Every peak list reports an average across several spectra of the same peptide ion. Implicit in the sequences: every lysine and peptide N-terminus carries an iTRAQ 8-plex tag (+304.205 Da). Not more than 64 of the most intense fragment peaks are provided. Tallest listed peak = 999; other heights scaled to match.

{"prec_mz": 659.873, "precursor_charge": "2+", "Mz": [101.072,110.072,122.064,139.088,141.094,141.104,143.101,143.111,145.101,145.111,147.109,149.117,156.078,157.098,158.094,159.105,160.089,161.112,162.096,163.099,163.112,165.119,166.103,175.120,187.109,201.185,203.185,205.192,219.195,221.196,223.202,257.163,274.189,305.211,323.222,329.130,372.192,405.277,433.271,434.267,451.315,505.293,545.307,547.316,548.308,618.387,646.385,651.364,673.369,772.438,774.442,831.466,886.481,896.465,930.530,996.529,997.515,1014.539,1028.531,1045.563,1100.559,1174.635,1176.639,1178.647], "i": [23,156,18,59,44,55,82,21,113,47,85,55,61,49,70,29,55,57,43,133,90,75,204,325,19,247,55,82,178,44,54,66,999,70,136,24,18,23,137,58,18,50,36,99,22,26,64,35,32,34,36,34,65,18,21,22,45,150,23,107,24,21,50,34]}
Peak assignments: 101.07 -> imm(Q); 157.10 -> GV internal; 158.09 -> y1-NH3+; 175.12 -> y1+; 257.16 -> y2-NH3+; 274.19 -> y2+; 305.21 -> intact tag; 372.19 -> y3-NH3+; 405.28 -> a1+; 433.27 -> b1+; 434.27 -> b1+ 13C; 545.31 -> y5+; 547.32 -> b2+; 618.39 -> a3+; 646.39 -> b3+; 651.36 -> parent-NH3++; 673.37 -> y6+; 772.44 -> y7+; 774.44 -> b4+; 831.47 -> b5+; 886.48 -> y8+; 930.53 -> b6+; 1028.53 -> b7-NH3+; 1045.56 -> b7+
Interpretation: QNVQGVDVR
Match confidence: 99%
Formula: C48[13C]7H95N18[15N]O18
Intensity explained: 47%
Bond coverage: 8 of 8
Taxon: Escherichia coli

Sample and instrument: Organism(s): Escherichia coli. Ions fragmented via HCD.